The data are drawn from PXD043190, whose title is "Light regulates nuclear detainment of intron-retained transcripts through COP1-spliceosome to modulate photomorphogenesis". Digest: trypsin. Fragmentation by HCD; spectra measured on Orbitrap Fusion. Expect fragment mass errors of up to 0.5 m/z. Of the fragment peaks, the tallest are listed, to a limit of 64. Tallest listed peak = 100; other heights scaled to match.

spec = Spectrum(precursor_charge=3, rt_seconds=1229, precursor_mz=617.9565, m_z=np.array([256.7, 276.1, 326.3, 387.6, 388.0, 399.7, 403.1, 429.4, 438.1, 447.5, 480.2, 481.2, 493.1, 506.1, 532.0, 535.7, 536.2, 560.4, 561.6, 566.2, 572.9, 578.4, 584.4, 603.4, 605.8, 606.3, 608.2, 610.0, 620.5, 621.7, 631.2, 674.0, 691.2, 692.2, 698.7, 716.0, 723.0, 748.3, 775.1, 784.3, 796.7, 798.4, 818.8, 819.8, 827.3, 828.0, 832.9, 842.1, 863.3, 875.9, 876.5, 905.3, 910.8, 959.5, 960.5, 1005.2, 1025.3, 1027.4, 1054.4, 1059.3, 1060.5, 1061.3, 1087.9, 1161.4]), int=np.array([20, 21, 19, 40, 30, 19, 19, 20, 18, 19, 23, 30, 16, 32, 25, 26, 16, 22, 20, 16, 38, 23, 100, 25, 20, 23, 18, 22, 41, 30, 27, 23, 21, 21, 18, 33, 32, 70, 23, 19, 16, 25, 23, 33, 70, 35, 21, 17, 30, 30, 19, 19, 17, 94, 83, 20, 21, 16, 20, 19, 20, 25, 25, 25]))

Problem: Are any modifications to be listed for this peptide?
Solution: No modification to report.

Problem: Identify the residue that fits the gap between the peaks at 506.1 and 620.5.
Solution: Delta = 114.4; match: asparagine (N) (residue mass 114.0).

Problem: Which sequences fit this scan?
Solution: TPSGPNHTTPNQNTETR
Chance of being right: 99%

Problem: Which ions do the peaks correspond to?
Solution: y2+ (276.1) | b8-H2O++ (387.6) | b9++ (447.5) | y8++ (480.2) | y4+ (506.1) | b6-H2O+ (536.2) | y16+++ (584.4) | y5+ (620.5) | b13++ (674.0) | b7+ (691.2) | y6+ (748.3) | y14++ (784.3) | y15++ (827.3) | y16++ (875.9) | y8+ (959.5) | y9+ (1060.5) | y10+ (1161.4)

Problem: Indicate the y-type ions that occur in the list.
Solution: y2, y4, y5, y6, y8, y9, y10, y14, y15 and y16.

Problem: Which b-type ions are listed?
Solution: b7, b9 and b13.

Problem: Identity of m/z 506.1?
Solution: The identity of the m/z 506.1 peak is y4+: the last 4 residues (TETR), charge 1+.